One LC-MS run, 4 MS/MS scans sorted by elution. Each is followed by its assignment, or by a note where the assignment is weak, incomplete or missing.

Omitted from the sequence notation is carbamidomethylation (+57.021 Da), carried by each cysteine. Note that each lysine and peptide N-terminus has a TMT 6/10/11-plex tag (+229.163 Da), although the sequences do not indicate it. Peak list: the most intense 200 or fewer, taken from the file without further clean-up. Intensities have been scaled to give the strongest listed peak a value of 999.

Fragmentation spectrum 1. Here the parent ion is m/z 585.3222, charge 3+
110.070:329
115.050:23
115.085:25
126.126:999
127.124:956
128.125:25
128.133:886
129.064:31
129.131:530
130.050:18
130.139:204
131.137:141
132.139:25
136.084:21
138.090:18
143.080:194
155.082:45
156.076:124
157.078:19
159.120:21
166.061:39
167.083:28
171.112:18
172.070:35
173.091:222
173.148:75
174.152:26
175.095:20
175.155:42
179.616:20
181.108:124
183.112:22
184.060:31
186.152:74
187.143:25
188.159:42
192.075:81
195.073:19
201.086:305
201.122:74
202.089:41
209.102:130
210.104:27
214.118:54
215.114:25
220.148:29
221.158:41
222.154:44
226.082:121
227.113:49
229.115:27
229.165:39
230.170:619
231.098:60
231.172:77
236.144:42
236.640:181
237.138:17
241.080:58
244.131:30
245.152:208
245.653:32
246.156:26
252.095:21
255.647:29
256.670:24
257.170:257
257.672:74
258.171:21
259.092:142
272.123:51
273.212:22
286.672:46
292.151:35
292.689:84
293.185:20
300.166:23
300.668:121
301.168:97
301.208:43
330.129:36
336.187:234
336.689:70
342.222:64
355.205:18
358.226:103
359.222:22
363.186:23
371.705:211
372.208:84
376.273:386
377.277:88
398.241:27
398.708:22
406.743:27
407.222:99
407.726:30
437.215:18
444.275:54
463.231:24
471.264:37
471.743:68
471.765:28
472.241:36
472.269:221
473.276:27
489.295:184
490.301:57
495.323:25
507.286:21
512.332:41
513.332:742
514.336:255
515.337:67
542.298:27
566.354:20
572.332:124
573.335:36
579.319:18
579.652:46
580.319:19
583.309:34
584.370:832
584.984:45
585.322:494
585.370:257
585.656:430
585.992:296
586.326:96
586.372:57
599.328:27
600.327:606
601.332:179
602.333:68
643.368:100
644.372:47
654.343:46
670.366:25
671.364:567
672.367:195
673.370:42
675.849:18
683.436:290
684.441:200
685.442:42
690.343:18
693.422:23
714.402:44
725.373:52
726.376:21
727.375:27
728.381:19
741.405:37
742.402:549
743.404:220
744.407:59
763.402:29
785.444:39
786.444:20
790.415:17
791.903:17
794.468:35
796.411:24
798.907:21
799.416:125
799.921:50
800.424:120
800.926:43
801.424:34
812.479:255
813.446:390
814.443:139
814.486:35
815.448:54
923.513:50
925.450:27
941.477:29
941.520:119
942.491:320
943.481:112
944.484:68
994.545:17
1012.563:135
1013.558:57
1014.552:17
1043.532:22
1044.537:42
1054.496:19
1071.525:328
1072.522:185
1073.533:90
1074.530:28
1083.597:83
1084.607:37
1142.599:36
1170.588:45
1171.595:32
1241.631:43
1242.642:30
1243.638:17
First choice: AGNQAAAEEVAHK (almost certain)
Mods: only the fixed ones
Formula: C69[13C]8H126N20[15N]2O24
Theoretical neutral mass: 1752.9524 Da
Backbone bonds with an ion: 12 of 12
Observed mass: 1752.945 Da
Peak assignments: 110.070 (immonium H); 115.085 (internal AA-CO); 126.126 (tag reporter); 127.124 (tag reporter); 128.125 (tag reporter); 128.133 (tag reporter); 129.131 (tag reporter); 130.139 (tag reporter); 131.137 (tag reporter); 132.139 (tag reporter 13C); 143.080 (internal AA); 171.112 (internal VA); 172.070 (internal GN); 173.091 (internal AE-CO); 181.108 (internal AH-CO); 201.086 (internal AE); 201.122 (internal EV-CO); 202.089 (internal AE 13C); 209.102 (internal AH); 210.104 (internal AH 13C); 214.118 (internal AAA); 229.115 (internal EV); 230.170 (whole tag); 231.098 (internal EE-CO); 231.172 (whole tag 13C); 241.080 (internal EE-H2O); 257.170 (y2 2+); 257.672 (y2 2+ 13C); 258.171 (y2 2+ 13C2); 259.092 (internal EE); 272.123 (internal AAE); 273.212 (a1); 292.689 (y3 2+); 301.208 (b1); 330.129 (internal AEE); 342.222 (y4 2+); 358.226 (b2); 376.273 (y1); 377.277 (y1 13C); 406.743 (y5 2+); 437.215 (internal EVAH); 444.275 (a3); 471.264 (y6 2+); 471.765 (y6 2+ 13C); 472.269 (b3); 473.276 (b3 13C); 495.323 (y2-H2O); 513.332 (y2); 514.336 (y2 13C); 515.337 (y2 13C2); 542.298 (y8 2+); 572.332 (a4); 573.335 (a4 13C); 579.319 (parent-H2O 3+); 579.652 (parent-NH3 3+); 585.322 (parent 3+); 585.656 (parent 3+ 13C); 585.992 (parent 3+ 13C2); 586.326 (parent 3+ 13C3); 600.327 (b4); 601.332 (b4 13C); 602.333 (b4 13C2); 643.368 (a5); 644.372 (a5 13C); 654.343 (b5-NH3); 671.364 (b5); 672.367 (b5 13C); 673.370 (b5 13C2); 683.436 (y4); 684.441 (y4 13C); 685.442 (y4 13C2); 714.402 (a6); 725.373 (b6-NH3); 726.376 (b6-NH3 13C); 727.375 (y12 2+); 742.402 (b6); 743.404 (b6 13C); 744.407 (b6 13C2); 785.444 (a7); 786.444 (a7 13C); 794.468 (y5-H2O); 796.411 (b7-NH3); 812.479 (y5); 813.446 (b7); 814.443 (b7 13C); 815.448 (b7 13C2); 923.513 (y6-H2O); 925.450 (b8-NH3); 941.520 (y6); 994.545 (y7-H2O); 1012.563 (y7); 1013.558 (y7 13C); 1043.532 (a9); 1054.496 (b9-NH3); 1071.525 (b9); 1072.522 (b9 13C); 1073.533 (b9 13C2); 1074.530 (b9 13C3); 1083.597 (y8); 1084.607 (y8 13C); 1142.599 (a10); 1170.588 (b10); 1171.595 (b10 13C); 1241.631 (b11); 1242.642 (b11 13C); 1243.638 (b11 13C2)

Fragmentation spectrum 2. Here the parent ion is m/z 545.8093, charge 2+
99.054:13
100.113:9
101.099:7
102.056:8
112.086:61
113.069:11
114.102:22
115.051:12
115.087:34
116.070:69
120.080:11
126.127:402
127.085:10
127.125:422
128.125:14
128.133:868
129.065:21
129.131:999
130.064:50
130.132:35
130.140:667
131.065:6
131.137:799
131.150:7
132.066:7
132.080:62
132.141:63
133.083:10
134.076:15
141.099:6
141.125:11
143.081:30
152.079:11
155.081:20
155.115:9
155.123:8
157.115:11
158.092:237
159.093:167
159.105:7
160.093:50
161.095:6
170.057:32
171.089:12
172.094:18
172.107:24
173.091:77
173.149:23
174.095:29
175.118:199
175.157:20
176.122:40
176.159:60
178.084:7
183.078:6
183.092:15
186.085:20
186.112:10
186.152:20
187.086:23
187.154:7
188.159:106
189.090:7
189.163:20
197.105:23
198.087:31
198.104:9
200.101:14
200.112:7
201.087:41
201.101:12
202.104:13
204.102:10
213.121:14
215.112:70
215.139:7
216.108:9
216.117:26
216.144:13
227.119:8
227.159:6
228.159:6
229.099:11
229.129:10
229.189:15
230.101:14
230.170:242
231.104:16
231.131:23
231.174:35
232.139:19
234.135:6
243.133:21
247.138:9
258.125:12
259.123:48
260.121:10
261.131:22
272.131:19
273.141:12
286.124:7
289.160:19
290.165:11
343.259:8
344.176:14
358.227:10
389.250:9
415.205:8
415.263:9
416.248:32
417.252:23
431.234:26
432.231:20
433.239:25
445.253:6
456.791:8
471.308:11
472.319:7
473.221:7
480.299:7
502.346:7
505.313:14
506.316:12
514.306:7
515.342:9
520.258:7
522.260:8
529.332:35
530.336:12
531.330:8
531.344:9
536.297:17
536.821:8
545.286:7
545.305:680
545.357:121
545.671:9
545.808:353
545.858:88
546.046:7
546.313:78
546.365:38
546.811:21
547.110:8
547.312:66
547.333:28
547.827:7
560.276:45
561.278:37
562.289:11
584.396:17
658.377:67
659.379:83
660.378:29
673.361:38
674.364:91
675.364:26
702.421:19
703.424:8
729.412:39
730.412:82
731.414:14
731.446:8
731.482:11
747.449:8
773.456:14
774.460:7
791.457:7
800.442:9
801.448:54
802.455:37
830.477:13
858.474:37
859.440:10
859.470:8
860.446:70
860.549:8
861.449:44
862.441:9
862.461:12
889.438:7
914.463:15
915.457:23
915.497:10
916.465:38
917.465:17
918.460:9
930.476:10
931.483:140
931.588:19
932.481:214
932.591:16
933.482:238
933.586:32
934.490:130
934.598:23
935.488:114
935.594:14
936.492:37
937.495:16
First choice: WIEAAGGR picked at isotope +2 (almost certain)
Mods: only the fixed ones
Formula: C46[13C]4H78N13[15N]O13
Theoretical neutral mass: 1087.5977 Da
Backbone bonds with an ion: 7 of 7
Observed mass: 1089.604 Da (M+2 peak)
Peak assignments: 102.056 (immonium E); 112.086 (immonium R-NH3); 126.127 (tag reporter); 127.125 (tag reporter); 128.125 (tag reporter); 128.133 (tag reporter); 129.131 (tag reporter); 130.132 (tag reporter); 130.140 (tag reporter); 131.137 (tag reporter); 131.150 (tag reporter); 158.092 (y1-NH3); 159.093 (immonium W); 175.118 (y1); 176.122 (y1 13C); 186.085 (internal AGG); 200.101 (internal AAG); 215.112 (y2-NH3); 216.117 (y2-NH3 13C); 230.170 (whole tag); 231.174 (whole tag 13C); 232.139 (y2); 272.131 (y3-NH3); 289.160 (y3); 416.248 (b1); 431.234 (y5); 529.332 (b2); 530.336 (b2 13C); 531.344 (b2 13C2); 560.276 (y6); 561.278 (y6 13C); 658.377 (b3); 659.379 (b3 13C); 660.378 (b3 13C2); 673.361 (y7); 674.364 (y7 13C); 675.364 (y7 13C2); 729.412 (b4); 730.412 (b4 13C); 731.414 (b4 13C2); 800.442 (b5); 801.448 (b5 13C); 802.455 (b5 13C2)

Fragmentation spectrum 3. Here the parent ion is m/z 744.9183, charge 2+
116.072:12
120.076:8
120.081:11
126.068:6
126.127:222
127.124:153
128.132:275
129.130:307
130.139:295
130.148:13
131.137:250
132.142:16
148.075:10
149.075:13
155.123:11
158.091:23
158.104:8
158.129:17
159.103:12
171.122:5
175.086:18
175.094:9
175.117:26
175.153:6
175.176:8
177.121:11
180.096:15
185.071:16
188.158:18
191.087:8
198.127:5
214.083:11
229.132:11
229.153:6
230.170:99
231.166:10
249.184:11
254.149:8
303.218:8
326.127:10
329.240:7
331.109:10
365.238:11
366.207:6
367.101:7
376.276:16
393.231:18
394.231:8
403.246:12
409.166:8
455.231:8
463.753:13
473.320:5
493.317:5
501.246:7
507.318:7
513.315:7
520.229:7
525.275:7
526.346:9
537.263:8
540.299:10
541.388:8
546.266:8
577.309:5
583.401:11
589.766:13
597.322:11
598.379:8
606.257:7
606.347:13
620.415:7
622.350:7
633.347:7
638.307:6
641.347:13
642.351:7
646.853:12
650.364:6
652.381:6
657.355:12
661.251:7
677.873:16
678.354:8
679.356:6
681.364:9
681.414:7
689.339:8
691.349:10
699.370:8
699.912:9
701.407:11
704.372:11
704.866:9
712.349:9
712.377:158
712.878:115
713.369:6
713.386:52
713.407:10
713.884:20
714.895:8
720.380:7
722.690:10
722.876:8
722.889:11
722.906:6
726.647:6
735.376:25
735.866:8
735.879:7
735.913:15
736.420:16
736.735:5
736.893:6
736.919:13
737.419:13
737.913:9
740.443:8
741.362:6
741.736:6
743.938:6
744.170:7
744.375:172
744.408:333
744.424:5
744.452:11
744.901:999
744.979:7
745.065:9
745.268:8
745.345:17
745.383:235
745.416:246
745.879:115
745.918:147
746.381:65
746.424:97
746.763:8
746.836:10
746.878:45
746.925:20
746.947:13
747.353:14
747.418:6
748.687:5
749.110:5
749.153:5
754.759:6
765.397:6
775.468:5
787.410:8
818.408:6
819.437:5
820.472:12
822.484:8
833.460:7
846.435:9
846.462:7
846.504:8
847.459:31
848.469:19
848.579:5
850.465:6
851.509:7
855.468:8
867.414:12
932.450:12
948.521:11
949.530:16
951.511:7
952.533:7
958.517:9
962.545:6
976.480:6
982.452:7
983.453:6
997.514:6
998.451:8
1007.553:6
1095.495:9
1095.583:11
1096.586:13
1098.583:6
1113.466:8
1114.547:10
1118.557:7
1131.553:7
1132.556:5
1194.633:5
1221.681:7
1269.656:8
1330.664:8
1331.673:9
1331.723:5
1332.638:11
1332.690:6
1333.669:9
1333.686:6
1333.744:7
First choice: unidentified
Observed mass: 1487.822 Da

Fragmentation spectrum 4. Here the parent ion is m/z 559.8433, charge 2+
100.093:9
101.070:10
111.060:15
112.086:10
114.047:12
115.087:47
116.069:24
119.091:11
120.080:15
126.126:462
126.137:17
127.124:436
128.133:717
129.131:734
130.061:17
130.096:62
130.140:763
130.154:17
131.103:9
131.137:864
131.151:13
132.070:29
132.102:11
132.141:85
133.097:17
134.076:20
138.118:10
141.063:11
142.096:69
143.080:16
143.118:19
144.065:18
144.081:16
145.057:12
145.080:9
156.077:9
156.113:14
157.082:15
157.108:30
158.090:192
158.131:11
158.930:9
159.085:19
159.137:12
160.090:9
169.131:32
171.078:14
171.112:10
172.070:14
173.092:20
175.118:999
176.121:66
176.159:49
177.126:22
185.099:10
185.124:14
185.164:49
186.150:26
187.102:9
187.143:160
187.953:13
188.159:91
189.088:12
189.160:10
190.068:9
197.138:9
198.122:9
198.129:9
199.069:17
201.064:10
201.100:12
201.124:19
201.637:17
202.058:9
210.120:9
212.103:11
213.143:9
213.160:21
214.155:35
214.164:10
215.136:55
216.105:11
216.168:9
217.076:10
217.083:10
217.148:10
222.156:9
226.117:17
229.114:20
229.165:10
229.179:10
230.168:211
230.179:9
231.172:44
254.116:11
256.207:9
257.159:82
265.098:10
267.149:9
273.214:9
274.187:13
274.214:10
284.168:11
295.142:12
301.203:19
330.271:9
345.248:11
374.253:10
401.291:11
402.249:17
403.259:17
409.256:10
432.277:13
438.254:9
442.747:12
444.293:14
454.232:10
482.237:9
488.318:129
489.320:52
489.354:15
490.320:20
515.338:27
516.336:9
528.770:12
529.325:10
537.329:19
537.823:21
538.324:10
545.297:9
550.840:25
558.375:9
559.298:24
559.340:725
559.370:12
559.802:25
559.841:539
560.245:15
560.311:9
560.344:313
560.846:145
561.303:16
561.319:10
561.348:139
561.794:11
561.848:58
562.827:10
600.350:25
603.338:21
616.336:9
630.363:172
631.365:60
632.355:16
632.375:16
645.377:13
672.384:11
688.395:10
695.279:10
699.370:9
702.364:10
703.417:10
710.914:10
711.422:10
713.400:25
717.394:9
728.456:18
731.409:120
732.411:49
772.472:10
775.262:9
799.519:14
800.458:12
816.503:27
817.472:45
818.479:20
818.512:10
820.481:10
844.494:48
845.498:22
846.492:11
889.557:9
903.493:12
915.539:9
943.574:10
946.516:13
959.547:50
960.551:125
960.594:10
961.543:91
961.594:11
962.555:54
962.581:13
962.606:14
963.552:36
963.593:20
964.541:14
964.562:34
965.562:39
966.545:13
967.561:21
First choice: ATLDTIVR picked at isotope +1 (almost certain)
Mods: only the fixed ones
Formula: C46[13C]4H89N12[15N]O15
Theoretical neutral mass: 1116.6706 Da
Backbone bonds with an ion: 7 of 7
Observed mass: 1117.672 Da (M+1 peak)
Peak assignments: 112.086 (immonium R-NH3); 126.126 (tag reporter); 127.124 (tag reporter); 128.133 (tag reporter); 129.131 (tag reporter); 130.140 (tag reporter); 131.137 (tag reporter); 131.151 (tag reporter); 157.108 (y1-H2O); 158.090 (y1-NH3); 175.118 (y1); 176.121 (y1 13C); 177.126 (y1 13C2); 185.164 (internal IV-CO); 187.143 (internal TL-CO); 199.069 (internal DT-H2O); 213.160 (internal IV); 215.136 (internal TL); 217.083 (internal DT); 230.168 (whole tag); 231.172 (whole tag 13C); 257.159 (y2-NH3); 273.214 (a1); 274.187 (y2); 301.203 (b1); 374.253 (a2); 402.249 (b2); 488.318 (y4); 489.320 (y4 13C); 490.320 (y4 13C2); 515.338 (b3); 559.340 (parent 2+); 559.841 (parent 2+ 13C); 560.344 (parent 2+ 13C2); 560.846 (parent 2+ 13C3); 603.338 (y5); 630.363 (b4); 631.365 (b4 13C); 703.417 (a5); 713.400 (b5-H2O); 731.409 (b5); 732.411 (b5 13C); 800.458 (y7-NH3); 816.503 (a6); 817.472 (y7); 818.479 (y7 13C); 844.494 (b6); 845.498 (b6 13C); 943.574 (b7)

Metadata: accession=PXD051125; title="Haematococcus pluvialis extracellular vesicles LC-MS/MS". The study profiles the proteins of extracellular vesicles isolated from the culture medium of the microalga Haematococcus pluvialis at three growth stages (green vegetative motile, green nonmotile, red nonmotile cyst), grown under high light and sodium acetate stress. Two biological replicates per stage were TMT-labelled, pooled, and fractionated by HPLC before LC-MS/MS. The sample: organism: Haematococcus pluvialis; material: extracellular vesicles from culture medium; treatment: high light (350 µmol/m2/s) and sodium acetate (45 mM) stress; extract: exosome protein extraction kit, tryptic peptides; method: TMT labelling, HPLC fractionation, LC-MS/MS. enzyme=trypsin.